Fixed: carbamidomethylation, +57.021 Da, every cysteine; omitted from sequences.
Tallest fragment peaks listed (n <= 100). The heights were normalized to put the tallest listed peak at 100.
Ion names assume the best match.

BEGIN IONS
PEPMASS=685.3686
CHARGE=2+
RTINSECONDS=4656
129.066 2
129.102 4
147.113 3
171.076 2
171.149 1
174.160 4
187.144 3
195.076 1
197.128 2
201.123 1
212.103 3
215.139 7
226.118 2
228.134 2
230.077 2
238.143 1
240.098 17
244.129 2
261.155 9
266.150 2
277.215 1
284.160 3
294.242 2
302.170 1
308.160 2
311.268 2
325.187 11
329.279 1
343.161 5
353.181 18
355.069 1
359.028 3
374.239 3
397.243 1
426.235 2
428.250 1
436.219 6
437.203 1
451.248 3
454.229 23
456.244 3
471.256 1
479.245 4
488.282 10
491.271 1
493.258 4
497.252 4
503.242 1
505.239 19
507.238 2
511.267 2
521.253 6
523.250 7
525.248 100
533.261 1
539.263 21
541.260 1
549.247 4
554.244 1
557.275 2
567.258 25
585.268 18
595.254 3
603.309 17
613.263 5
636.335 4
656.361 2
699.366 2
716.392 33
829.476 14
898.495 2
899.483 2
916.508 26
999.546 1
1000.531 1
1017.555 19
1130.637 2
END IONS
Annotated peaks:
y(1)+	147.113
y(2)+	261.155
y(3)+	374.239
y(4)+	488.282
y(5)+	603.309
y(6)+	716.392
y(7)+	829.476
y(8)+	916.508
y(9)+	1017.555
y(10)+	1130.637
b(2)+	240.098
b(3)+	353.181
b(4)+	454.229
b(5)+	541.260
y(1)-H2O+	129.102
y(2)-NH3+	244.129
y(4)-NH3+	471.256
y(6)-NH3+	699.366
y(8)-H2O+	898.495
y(8)-NH3+	899.483
y(9)-H2O+	999.546
y(9)-NH3+	1000.531
b(4)-H2O+	436.219
b(4)-NH3+	437.203
b(5)-H2O+	523.250
b(6)-H2O+	636.335
a(2)+	212.103
a(3)+	325.187
a(4)+	426.235
int. IT-CO	187.144
int. IT-H2O	197.128
int. SI	201.123
int. IT	215.139
int. NL	228.134
int. DN	230.077
int. ITS-H2O	284.160
int. ITS	302.170
int. IDN	343.161
int. IIDN	456.244
Best match: [Gln->pyro-Glu]-QQITSIIDNLNK
Certainty: 0.99
Alternative assignments: none
Chemical formula: C59H100N16O21
Explained intensity: 51%
Bonds covered: 10 of 11
Protein: Triosephosphate isomerase (TPI1, Q9P940)
Location: 18-29
Species: Candida albicans
Precursor neutral mass: 1368.723 Da
Residues the ladder does not order: Q1-Q2

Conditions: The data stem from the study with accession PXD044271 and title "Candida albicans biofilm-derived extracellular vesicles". The material is from Candida albicans. Experimental condition: strain: SC5314; material: biofilm-derived extracellular vesicles; medium: RPMI 1640 with HEPES; time: 48 h biofilm growth. The digesting enzyme was trypsin. Spectrometer: Q Exactive HF.